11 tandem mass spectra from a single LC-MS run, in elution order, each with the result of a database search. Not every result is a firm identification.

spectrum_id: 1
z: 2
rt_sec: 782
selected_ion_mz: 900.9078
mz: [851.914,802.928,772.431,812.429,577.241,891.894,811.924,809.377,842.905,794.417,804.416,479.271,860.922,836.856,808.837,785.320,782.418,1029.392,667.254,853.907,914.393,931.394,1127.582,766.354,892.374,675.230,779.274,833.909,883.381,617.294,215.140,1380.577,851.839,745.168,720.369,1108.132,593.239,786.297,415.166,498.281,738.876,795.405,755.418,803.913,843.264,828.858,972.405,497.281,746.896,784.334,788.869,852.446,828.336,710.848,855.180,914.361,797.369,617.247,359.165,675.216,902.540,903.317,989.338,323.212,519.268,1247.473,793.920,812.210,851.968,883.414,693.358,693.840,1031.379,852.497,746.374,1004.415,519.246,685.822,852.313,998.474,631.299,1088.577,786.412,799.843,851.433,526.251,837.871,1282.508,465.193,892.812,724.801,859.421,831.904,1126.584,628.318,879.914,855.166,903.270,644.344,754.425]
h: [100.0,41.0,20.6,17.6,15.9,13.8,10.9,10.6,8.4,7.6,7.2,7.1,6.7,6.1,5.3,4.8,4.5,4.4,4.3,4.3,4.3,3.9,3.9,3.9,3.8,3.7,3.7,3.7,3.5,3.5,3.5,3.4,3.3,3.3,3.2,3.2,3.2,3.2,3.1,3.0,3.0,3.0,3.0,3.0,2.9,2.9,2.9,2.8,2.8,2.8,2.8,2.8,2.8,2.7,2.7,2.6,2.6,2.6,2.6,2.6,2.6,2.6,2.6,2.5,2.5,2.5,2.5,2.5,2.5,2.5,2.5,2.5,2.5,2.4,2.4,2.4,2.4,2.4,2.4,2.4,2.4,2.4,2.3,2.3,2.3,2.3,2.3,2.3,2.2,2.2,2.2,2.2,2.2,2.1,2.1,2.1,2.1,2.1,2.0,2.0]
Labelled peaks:
- internal QPRP, 479.27
- y5, 519.27
- b5-H3PO4, 577.24
- b5, 675.23
- b12-H2O²⁺, 724.80
- y7-H2O, 754.43
- y7-NH3, 755.42
- y7, 772.43
- b13²⁺, 784.33
- y13-H2O²⁺, 799.84
- y13²⁺, 808.84
- precursor-H3PO4²⁺, 851.91
- precursor-H2O²⁺, 891.89
- b8-H3PO4, 931.39
- b8, 1029.39
- y10, 1126.58
First choice: LARS(ph)S(ph)PEQPRPSTSK
Confidence in the match: 85%
Alternatives: anything else, 15%
Calculated monoisotopic mass: 1799.7968 Da
Bond coverage: 5 of 14
Protein match: Protein PML (PML, P29590)
Precursor neutral mass: 1799.801 Da
Order not fixed by the main ion series: L1-A2, R3-S5, P6-Q8, P9-R10, P11-T13, S14-K15

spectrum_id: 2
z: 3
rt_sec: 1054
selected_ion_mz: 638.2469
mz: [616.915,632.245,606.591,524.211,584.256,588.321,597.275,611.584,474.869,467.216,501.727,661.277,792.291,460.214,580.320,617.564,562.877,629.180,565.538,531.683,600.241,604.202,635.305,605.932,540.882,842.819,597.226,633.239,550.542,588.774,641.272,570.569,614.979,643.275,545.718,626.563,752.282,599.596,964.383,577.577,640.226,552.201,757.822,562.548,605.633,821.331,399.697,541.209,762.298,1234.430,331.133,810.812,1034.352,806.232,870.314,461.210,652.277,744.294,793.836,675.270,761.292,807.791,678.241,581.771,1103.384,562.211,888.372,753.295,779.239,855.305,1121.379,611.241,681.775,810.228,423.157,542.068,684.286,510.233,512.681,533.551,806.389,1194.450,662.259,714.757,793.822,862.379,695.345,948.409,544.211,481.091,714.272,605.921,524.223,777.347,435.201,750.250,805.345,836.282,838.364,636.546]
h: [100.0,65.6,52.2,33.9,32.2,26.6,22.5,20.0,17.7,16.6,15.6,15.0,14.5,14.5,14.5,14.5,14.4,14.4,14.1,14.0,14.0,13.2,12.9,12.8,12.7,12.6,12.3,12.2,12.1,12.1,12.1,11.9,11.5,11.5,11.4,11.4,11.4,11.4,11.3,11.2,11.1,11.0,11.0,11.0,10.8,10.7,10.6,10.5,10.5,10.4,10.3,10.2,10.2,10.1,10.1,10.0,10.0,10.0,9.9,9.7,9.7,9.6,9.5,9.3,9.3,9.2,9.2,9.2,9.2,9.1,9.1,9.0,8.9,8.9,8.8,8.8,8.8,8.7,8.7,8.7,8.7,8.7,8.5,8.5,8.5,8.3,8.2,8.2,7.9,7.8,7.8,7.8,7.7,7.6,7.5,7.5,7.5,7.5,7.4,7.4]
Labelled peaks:
- y5²⁺, 331.13
- y4-CH4SO, 460.21
- b4, 467.22
- y4, 524.21
- y14³⁺, 562.21
- y14³⁺+i, 562.55
- y14³⁺+2i, 562.88
- y5-CH4SO, 597.28
- precursor-CH4SO³⁺, 616.92
- precursor-H2O³⁺, 632.25
- y5, 661.28
- y12-H2O²⁺, 714.76
- y13²⁺, 792.29
- y14-H3PO4²⁺, 793.82
- y14-CH4SO²⁺, 810.81
- b7, 836.28
- y14²⁺, 842.82
- y8, 948.41
- b9-H2O, 1034.35
- b10-H2O, 1121.38
First choice: DLTHS(ph)DSESSLHM(ox)SDR
Confidence in the match: 60%
Alternatives: DLTHSDS(ph)ESSLHM(ox)SDR, 25%; anything else, 15%
The fragments leave the site open.
Protein match: Stromal interaction molecule 1 (STIM1, Q13586)
Precursor neutral mass: 1911.719 Da

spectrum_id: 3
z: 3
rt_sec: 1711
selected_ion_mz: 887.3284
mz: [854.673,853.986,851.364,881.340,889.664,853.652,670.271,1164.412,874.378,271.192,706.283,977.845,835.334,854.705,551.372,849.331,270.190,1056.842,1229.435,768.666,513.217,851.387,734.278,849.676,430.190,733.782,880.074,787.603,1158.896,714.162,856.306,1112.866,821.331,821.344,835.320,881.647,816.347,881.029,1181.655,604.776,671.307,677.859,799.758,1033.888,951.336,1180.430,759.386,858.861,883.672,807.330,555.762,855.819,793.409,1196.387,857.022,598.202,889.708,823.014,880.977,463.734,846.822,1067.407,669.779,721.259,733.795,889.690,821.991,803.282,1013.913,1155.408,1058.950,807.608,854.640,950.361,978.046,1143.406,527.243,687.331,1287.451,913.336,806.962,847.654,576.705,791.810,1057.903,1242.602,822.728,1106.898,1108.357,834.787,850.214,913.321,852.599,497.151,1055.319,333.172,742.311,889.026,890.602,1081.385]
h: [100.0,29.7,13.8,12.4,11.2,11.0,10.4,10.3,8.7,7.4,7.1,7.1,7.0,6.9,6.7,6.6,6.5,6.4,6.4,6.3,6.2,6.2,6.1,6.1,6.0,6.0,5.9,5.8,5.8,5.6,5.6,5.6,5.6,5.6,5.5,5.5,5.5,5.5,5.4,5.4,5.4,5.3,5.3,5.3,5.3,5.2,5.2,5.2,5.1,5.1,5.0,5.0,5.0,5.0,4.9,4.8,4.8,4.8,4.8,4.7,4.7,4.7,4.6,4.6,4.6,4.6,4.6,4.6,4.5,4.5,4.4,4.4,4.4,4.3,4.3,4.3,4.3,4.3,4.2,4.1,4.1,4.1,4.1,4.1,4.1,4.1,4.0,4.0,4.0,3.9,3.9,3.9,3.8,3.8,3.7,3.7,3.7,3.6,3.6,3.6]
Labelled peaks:
- b2, 270.19
- y3, 333.17
- y4-H2O, 430.19
- b9-H3PO4²⁺, 527.24
- b5, 551.37
- b10-H3PO4²⁺, 555.76
- y6, 706.28
- b12²⁺, 733.80
- b13-H3PO4²⁺, 742.31
- y7, 835.33
- b14-H2O²⁺, 846.82
- precursor-H3PO4³⁺, 854.67
- b14²⁺, 855.82
- precursor-H2O³⁺, 881.34
- precursor-NH3³⁺, 881.65
- b15²⁺, 913.34
- y8, 950.36
- b16²⁺, 977.85
- y17²⁺, 1055.32
- b18-H3PO4²⁺, 1057.90
- b18²⁺, 1106.90
- b19-H2O²⁺, 1155.41
- b19²⁺, 1164.41
First choice: RLPALS(ph)HS(ph)EGEEDEDEEEDEGK
Confidence in the match: 99%
Calculated monoisotopic mass: 2658.9848 Da
Bond coverage: 8 of 21
Protein match: Peregrin (BRPF1, P55201)
Precursor neutral mass: 2658.963 Da
Order not fixed by the main ion series: R1-L2, P3-L5, S6-E12, D13-E14, E20-K22

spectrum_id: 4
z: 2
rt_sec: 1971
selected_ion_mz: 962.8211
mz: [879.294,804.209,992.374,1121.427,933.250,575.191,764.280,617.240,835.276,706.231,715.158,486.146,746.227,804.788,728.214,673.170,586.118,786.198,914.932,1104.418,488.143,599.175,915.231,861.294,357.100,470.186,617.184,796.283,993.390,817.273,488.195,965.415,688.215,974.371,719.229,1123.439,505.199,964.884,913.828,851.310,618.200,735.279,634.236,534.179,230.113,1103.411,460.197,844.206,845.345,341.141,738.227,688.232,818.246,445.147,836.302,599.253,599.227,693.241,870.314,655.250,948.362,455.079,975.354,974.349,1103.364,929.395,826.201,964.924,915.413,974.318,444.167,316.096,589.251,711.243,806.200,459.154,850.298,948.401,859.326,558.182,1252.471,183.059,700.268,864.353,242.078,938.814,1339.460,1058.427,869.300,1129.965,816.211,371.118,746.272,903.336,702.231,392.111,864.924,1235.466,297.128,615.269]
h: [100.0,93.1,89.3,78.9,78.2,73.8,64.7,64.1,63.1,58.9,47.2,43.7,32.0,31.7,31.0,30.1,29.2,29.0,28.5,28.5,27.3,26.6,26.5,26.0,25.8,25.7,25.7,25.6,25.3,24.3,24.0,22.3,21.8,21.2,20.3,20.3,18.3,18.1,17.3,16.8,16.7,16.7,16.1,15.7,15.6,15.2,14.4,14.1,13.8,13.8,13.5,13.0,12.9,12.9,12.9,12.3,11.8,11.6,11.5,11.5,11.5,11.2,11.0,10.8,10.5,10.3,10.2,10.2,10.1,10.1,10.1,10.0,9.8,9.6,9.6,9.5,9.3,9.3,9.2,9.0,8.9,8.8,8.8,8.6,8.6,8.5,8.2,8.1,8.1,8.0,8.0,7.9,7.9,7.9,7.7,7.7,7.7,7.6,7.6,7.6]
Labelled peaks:
- a3, 230.11
- b4-H2O, 341.14
- internal EM(ox)D, 392.11
- internal DS(ph)GD, 455.08
- b5-H2O, 470.19
- b5, 488.20
- y6-H3PO4, 575.19
- b6-H2O, 599.23
- b6, 617.24
- y6, 673.17
- y7-H3PO4, 706.23
- b7-H2O, 746.27
- b7, 764.28
- y7-H2O, 786.20
- y7, 804.21
- y8-H3PO4, 835.28
- a8, 851.31
- b8-H2O, 861.29
- b8, 879.29
- precursor-H3PO4²⁺, 913.83
- y8-H2O, 915.23
- y8, 933.25
- y9-H3PO4, 948.36
- b9-H2O, 974.37
- b9, 992.37
- b10-H2O, 1103.41
- b10, 1121.43
- b11, 1252.47
- y12-H3PO4, 1339.46
First choice: AADTEEM(ox)DIEMDS(ph)GDEA
Confidence in the match: 90%
Calculated monoisotopic mass: 1923.6275 Da
Bond coverage: 7 of 16
Protein match: Methyl-CpG-binding domain protein 2 (MBD2, Q9UBB5)
Precursor neutral mass: 1923.628 Da
Order not fixed by the main ion series: A1-E5, D12-A17

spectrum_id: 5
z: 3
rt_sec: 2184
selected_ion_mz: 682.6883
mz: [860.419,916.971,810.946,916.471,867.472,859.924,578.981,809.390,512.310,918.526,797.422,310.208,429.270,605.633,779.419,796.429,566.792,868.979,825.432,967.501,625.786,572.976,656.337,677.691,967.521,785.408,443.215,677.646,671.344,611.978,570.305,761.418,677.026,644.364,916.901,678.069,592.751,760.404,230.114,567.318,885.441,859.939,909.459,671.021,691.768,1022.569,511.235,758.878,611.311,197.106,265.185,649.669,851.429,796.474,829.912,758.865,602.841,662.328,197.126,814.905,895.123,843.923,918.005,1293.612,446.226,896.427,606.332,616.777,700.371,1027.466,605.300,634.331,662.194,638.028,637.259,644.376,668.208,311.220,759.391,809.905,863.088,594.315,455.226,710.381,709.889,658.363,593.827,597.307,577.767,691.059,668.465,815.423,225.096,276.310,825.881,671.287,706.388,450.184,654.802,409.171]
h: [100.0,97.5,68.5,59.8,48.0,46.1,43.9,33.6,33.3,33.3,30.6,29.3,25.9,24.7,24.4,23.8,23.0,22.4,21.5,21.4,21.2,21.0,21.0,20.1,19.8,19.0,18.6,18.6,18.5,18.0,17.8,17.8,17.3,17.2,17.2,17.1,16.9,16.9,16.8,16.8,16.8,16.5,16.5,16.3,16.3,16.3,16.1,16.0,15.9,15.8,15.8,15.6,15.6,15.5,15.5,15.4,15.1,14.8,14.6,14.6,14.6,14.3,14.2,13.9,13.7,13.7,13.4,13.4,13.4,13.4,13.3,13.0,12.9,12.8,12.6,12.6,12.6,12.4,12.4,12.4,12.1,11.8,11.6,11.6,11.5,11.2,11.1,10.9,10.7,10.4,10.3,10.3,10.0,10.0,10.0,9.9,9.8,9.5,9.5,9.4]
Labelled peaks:
- b2-H2O, 197.13
- b4, 429.27
- b5-H2O, 512.31
- y17³⁺, 611.31
- internal PKPSSH, 634.33
- y14-H3PO4²⁺, 709.89
- y14²⁺, 758.88
- y8, 796.43
- b15²⁺, 829.91
- y16²⁺, 859.92
- y17-H3PO4²⁺, 867.47
- y17²⁺, 916.47
- y17²⁺+i, 916.97
- y18-H3PO4²⁺, 918.01
First choice: LTLTTSQS(ph)LPKPSSHGLAK
Confidence in the match: 55%
Alternatives: LTLTTS(ph)QSLPKPSSHGLAK, 15%; LTLTTSQSLPKPS(ph)SHGLAK, 10%; LTLTTSQSLPKPSS(ph)HGLAK, 10%
The fragments leave the site open.
Protein match: Hyccin (HYCC1, Q9BYI3)
Precursor neutral mass: 2045.043 Da

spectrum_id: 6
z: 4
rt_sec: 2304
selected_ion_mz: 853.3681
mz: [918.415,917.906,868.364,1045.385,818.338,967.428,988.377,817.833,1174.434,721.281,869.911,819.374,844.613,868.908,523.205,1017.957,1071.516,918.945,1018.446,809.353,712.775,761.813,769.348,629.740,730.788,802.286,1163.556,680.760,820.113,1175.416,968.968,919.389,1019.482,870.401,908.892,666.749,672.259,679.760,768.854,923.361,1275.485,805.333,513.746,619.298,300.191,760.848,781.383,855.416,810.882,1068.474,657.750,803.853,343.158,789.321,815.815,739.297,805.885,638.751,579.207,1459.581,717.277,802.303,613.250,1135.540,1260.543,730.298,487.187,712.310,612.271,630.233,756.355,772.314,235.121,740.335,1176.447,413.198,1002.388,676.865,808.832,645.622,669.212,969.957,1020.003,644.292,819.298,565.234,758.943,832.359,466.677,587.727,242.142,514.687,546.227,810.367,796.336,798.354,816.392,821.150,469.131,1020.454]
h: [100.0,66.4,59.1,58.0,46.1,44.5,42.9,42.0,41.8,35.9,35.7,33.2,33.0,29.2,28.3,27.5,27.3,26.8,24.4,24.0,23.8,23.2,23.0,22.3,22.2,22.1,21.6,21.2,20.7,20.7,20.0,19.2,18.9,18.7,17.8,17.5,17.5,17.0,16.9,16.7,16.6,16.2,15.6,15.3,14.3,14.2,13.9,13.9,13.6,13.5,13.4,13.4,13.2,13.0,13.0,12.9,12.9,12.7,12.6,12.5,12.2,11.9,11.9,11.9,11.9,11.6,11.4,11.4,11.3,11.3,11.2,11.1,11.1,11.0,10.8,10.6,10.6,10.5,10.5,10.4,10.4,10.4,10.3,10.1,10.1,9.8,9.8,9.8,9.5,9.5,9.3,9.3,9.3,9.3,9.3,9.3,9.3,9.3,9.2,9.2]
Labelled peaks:
- internal TVV, 300.19
- y7-H3PO4²⁺, 413.20
- b9-NH3²⁺, 514.69
- b9²⁺, 523.21
- b10-NH3²⁺, 579.21
- b10²⁺, 587.73
- y16³⁺, 612.27
- y5, 619.30
- b11-NH3²⁺, 629.74
- b12-H2O²⁺, 679.76
- b13-H2O²⁺, 730.30
- b13-NH3²⁺, 730.79
- b13²⁺, 739.30
- y13-H3PO4²⁺, 740.34
- y6, 756.36
- y14-H3PO4²⁺, 768.85
- y13²⁺, 789.32
- b7, 802.30
- y14-H2O²⁺, 808.83
- y14²⁺, 817.83
- y14²⁺+i, 818.34
- y15-H3PO4²⁺, 819.37
- y15²⁺, 868.36
- y16-H3PO4²⁺, 868.91
- y23³⁺, 870.40
- b17-NH3²⁺, 908.89
- y16²⁺, 917.91
- y16²⁺+i, 918.42
- y7, 923.36
- y17²⁺, 967.43
- y18-H3PO4²⁺, 968.97
- b8, 988.38
- y18²⁺, 1017.96
- y8-H2O, 1018.45
- y19-H3PO4²⁺, 1019.48
- b9, 1045.39
- y19²⁺, 1068.47
- b10, 1174.43
- y10, 1260.54
- b11, 1275.49
- b13-H2O, 1459.58
First choice: GDERDDNWGETTTVVTGTSEHSIS(ph)HDDLTR
Confidence in the match: 95%
Calculated monoisotopic mass: 3409.4332 Da
Bond coverage: 15 of 29
Protein match: Vang-like protein 2 (VANGL2, Q9ULK5)
Precursor neutral mass: 3409.443 Da
Order not fixed by the main ion series: G1-N7, T18-E20, H21-I23, D26-R30

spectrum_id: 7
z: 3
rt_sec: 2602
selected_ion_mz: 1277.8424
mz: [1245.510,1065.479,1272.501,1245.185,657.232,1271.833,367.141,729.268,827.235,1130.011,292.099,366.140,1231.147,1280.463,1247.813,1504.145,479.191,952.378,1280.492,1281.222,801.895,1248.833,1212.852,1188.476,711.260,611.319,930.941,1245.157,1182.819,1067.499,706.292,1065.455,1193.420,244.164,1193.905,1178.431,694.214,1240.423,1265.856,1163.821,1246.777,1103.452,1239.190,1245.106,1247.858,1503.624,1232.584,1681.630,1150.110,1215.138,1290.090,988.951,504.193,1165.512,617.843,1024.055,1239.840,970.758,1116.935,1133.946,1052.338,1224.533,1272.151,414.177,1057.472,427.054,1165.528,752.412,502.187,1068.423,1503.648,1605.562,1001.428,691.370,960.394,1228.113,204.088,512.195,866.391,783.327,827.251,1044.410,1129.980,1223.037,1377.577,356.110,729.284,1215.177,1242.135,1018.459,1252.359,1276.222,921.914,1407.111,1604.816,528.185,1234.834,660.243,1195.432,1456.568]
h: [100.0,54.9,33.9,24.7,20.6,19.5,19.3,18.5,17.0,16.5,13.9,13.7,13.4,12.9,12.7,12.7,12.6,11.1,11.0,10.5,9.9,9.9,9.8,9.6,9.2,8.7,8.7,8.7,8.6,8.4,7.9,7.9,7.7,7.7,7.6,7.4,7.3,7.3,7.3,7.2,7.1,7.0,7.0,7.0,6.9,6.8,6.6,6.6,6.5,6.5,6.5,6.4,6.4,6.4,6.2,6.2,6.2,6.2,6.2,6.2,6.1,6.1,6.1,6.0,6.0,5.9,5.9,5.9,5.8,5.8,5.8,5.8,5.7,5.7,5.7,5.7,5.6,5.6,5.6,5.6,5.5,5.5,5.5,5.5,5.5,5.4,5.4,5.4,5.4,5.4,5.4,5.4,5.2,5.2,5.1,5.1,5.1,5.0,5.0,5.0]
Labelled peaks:
- y4, 479.19
- b5, 502.19
- b7, 660.24
- b8-H3PO4, 729.27
- y14²⁺, 801.90
- b8, 827.25
- y16-H2O²⁺, 921.91
- y16²⁺, 930.94
- y8, 952.38
- y19²⁺, 1065.48
- y20²⁺, 1130.01
- y21²⁺, 1165.53
- b23²⁺, 1193.42
- y22²⁺, 1223.04
- precursor-H3PO4³⁺, 1245.19
- precursor-H3PO4³⁺+i, 1245.51
- precursor-H2O³⁺, 1271.83
- precursor-NH3³⁺, 1272.15
- y25²⁺, 1377.58
First choice: AAEDDSAS(ph)PPGAAS(ph)DAEPGDEERPGLQVDC(cam)VVC(cam)GDK
Confidence in the match: 80%
Alternatives: AAEDDS(ph)ASPPGAAS(ph)DAEPGDEERPGLQVDC(cam)VVC(cam)GDK, 10%
The fragments leave the site open.
Protein match: Nuclear receptor subfamily 2 group F member 6 (NR2F6, P10588)
Precursor neutral mass: 3830.505 Da

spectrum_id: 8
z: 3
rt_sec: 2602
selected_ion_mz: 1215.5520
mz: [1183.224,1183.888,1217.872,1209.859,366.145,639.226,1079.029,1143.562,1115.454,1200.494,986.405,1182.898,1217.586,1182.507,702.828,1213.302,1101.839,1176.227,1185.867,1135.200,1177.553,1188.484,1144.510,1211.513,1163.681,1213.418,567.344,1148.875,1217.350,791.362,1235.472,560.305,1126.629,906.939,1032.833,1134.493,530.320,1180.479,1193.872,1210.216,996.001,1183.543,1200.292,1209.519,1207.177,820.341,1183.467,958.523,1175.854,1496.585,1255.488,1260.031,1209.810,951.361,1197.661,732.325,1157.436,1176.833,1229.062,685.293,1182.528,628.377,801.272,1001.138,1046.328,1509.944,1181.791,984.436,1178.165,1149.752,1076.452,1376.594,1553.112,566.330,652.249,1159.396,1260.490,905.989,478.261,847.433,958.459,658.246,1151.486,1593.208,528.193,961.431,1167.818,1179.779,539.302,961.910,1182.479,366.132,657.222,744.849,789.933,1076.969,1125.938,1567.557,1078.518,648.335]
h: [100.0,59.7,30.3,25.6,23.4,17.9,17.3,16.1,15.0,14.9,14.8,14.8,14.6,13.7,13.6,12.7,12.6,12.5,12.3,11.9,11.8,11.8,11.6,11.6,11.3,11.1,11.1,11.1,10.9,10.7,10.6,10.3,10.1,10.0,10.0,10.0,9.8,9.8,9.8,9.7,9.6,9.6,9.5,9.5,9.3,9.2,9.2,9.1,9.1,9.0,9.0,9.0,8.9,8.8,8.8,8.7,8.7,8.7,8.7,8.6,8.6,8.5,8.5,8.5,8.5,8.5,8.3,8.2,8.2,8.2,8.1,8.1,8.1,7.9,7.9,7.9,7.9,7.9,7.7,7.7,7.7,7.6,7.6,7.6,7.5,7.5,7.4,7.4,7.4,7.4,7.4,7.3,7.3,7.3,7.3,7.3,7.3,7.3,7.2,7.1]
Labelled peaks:
- y17²⁺, 906.94
- y9, 958.52
- b20-H3PO4²⁺, 1076.45
- y21²⁺, 1078.52
- y21²⁺+i, 1079.03
- y11, 1126.63
- y33³⁺, 1182.51
- precursor-H3PO4³⁺, 1182.90
- b10, 1188.48
- y12, 1197.66
- precursor-H2O³⁺, 1209.52
- precursor-NH3³⁺, 1209.86
- y24²⁺, 1229.06
- b23²⁺, 1260.03
First choice: VEDATEREEEGDEGGQTHLS(ph)PTAPAPSAQLFAPK
Confidence in the match: 55%
Alternatives: anything else, 45%
Precursor neutral mass: 3643.634 Da

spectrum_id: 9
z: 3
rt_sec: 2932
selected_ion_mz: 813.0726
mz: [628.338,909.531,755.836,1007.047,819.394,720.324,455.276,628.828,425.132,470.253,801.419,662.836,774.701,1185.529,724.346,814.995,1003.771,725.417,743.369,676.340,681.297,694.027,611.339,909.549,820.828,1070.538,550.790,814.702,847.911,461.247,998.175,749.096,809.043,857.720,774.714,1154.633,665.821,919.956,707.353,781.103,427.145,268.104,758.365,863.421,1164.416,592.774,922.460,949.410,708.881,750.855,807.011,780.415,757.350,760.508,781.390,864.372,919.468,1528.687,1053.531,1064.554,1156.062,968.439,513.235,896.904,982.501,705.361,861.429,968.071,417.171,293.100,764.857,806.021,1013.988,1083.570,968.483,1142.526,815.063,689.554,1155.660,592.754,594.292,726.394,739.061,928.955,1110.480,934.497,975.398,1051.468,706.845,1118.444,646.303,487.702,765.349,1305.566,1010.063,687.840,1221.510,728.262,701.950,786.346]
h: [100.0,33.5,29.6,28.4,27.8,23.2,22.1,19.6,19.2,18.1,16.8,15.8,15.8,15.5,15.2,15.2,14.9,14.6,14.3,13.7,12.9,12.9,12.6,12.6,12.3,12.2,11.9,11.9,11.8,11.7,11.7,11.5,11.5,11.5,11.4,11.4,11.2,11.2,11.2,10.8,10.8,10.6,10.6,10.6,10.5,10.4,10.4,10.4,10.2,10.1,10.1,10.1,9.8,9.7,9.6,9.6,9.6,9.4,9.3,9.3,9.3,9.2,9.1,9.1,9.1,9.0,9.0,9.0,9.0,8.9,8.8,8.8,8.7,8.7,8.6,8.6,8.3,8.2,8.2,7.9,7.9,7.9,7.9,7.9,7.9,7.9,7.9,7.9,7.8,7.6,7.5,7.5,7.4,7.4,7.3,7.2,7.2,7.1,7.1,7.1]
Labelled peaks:
- y8²⁺, 455.28
- y4, 470.25
- b10²⁺, 592.77
- y13²⁺, 708.88
- b13-H2O²⁺, 720.32
- b14-H2O²⁺, 755.84
- b14²⁺, 764.86
- precursor-H3PO4³⁺, 780.42
- y8, 909.55
- y19²⁺, 1007.05
- y20²⁺, 1064.55
- y11, 1154.63
- b14, 1528.69
First choice: KT(ph)DPLSLEGYVSSAPLTKPPEK
Confidence in the match: 55%
Alternatives: KTDPLSLEGY(ph)VSSAPLTKPPEK, 30%; anything else, 15%
The fragments leave the site open.
Protein match: Guanine nucleotide exchange factor DBS (MCF2L, O15068)
Precursor neutral mass: 2436.196 Da

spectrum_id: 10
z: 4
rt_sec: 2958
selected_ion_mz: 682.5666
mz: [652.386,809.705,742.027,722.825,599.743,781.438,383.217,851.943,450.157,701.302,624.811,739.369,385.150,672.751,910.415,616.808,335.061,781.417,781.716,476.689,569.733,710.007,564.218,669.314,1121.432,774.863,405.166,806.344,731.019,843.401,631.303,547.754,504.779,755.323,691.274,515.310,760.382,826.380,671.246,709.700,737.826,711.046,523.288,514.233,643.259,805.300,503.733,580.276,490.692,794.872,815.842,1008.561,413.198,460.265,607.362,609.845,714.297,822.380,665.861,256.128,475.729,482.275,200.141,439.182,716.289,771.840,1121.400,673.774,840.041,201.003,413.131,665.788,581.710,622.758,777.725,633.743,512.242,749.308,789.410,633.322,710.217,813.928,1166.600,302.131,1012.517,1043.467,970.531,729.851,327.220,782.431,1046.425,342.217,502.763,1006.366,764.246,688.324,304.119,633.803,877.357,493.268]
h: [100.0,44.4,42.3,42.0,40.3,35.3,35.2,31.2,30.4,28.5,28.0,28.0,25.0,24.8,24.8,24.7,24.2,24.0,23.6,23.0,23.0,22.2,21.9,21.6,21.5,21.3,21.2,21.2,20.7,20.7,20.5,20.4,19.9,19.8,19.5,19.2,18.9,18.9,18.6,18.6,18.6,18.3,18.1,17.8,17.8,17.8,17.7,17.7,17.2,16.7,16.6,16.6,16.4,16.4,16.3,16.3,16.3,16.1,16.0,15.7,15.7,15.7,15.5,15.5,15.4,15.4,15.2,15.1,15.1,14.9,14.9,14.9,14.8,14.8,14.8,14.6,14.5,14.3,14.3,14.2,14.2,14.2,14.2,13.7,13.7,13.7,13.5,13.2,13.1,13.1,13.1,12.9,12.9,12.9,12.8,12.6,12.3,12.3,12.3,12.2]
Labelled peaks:
- b3, 302.13
- y3, 383.22
- y4, 482.28
- y9²⁺, 504.78
- y11²⁺, 609.85
- y6, 652.39
- y12-NH3²⁺, 665.86
- y19³⁺, 742.03
- y7, 781.44
- b8-H2O, 826.38
- y15²⁺, 851.94
- y9, 1008.56
First choice: EATSDPSRT(ph)PEEEPLNLEGLVAHR
Confidence in the match: 30%
Alternatives: EATS(ph)DPSRTPEEEPLNLEGLVAHR, 25%; EATSDPS(ph)RTPEEEPLNLEGLVAHR, 25%; EAT(ph)SDPSRTPEEEPLNLEGLVAHR, 5%
The fragments leave the site open.
Protein match: Tensin-1 (TNS1, Q9HBL0)
Precursor neutral mass: 2726.237 Da

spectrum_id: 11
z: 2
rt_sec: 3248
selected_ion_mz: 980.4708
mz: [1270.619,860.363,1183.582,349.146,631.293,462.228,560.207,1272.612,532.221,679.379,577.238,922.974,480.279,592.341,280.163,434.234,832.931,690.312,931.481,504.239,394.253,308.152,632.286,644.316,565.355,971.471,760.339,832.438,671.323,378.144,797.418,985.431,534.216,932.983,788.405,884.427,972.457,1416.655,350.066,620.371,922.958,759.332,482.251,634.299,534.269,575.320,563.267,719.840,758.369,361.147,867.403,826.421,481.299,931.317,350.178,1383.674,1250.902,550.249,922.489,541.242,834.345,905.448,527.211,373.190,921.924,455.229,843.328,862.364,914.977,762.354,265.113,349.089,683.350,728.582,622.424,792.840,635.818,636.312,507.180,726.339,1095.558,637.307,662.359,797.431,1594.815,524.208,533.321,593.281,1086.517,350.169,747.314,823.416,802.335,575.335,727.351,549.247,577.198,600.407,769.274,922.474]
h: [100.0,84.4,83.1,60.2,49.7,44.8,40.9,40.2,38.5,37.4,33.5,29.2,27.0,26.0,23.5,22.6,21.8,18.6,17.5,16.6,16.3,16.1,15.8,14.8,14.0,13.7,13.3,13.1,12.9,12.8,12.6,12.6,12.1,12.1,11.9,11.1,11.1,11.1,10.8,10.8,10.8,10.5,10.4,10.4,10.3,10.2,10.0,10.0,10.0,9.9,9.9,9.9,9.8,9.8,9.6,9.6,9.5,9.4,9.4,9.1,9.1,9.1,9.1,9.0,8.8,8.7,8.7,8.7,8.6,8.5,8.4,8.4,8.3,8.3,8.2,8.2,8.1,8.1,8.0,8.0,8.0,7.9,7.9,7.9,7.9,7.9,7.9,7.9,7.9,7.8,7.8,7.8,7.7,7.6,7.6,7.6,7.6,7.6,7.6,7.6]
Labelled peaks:
- b3-H2O, 349.09
- b5-NH3, 560.21
- b5, 577.24
- b6-H3PO4, 592.34
- y5, 631.29
- y11²⁺, 635.82
- b7-H3PO4, 679.38
- y12-H2O²⁺, 683.35
- b6, 690.31
- b7-H2O, 759.33
- b7-NH3, 760.34
- y14-H2O²⁺, 788.41
- y14²⁺, 797.43
- y7-NH3, 843.33
- y7, 860.36
- precursor-H3PO4²⁺, 931.48
- precursor-H2O²⁺, 971.47
- y9, 1086.52
- y10, 1183.58
- y11, 1270.62
- y12, 1383.67
First choice: QAS(ph)PLISPLLNDQAC(cam)PR
Confidence in the match: 90%
Calculated monoisotopic mass: 1958.9285 Da
Bond coverage: 7 of 16
Protein match: FERM, ARHGEF and pleckstrin domain-containing protein 1 (FARP1, Q9Y4F1)
Precursor neutral mass: 1958.927 Da
Order not fixed by the main ion series: Q1-S3, P4-L5, N11-D12, Q13-R17

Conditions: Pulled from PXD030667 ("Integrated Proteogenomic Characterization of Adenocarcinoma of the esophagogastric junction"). In terms of species, the sample is from Homo sapiens. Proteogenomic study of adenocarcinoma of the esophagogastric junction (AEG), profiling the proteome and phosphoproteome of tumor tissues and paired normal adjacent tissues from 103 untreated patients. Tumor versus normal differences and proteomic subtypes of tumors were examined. The sample was digested using trypsin. The instrument was autoflex.